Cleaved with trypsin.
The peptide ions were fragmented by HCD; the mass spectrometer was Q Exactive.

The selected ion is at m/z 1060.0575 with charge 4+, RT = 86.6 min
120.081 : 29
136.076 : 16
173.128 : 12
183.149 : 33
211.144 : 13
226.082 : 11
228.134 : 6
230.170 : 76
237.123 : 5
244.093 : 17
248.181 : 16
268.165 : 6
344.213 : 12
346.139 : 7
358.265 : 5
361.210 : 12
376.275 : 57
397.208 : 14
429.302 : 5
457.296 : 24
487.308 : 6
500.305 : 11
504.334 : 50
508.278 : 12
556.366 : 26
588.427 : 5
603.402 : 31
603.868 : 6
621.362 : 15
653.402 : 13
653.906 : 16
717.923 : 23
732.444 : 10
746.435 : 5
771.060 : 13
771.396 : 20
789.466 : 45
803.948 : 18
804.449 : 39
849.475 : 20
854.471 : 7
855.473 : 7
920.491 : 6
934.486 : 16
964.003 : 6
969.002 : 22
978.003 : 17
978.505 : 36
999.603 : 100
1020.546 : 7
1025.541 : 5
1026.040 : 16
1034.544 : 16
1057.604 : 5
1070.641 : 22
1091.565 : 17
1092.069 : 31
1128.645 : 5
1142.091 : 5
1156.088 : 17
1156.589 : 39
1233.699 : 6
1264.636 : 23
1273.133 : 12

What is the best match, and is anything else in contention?
(tmt)-MFILDK(tmt)VEGDTC(cam)SLNEFSITGSTYAPIGEVQK(tmt) - 99%

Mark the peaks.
{"y7": 999.603, "tag ion": 230.170, "y1": 376.275, "y2": 504.334, "y5": 789.466, "b16^2 M+1": 1156.589, "b13^2 M+1": 978.505, "internal-PI-CO": 183.149, "y3": 603.402, "b15^2 M+1": 1092.069, "imm(F)": 120.081, "b8^2": 717.923, "y8": 1070.641, "b13-H2O^2": 969.002, "b5": 849.475, "b10^2": 803.948, "b16^2": 1156.088, "b15^2": 1091.565, "b13^2": 978.003, "internal-NE": 244.093, "b14^2": 1034.544, "b12^2": 934.486, "b7^2 M+1": 653.906, "b14-NH3^2": 1026.040, "imm(Y)": 136.076, "b3": 621.362, "internal-PIGE": 397.208, "b7^2": 653.402, "internal-PI": 211.144, "b1": 361.210, "b2": 508.278, "b18^2": 1273.133, "internal-NE-H2O": 226.082, "y7^2": 500.305, "y4": 732.444, "b11^2": 854.471, "b6^2": 603.868, "y2-NH3": 487.308, "internal-LN": 228.134, "internal-PIG": 268.165, "y9": 1233.699, "b9^2": 746.435, "y1-H2O": 358.265, "b14-H2O^2": 1025.541}

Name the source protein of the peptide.
Sarcoplasmic/endoplasmic reticulum calcium ATPase 2 (Atp2a2, O55143), residues 366 to 397.

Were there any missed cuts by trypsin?
1 found, after K6.

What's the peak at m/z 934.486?
Assignment for m/z 934.486: b12^2, i.e. the first 12 residues (MFILDKVEGDTC), charge 2+.

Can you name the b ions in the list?
b1, b2, b3, b5, b6, b7, b8, b9, b10, b11, b12, b13, b14, b15, b16 and b18.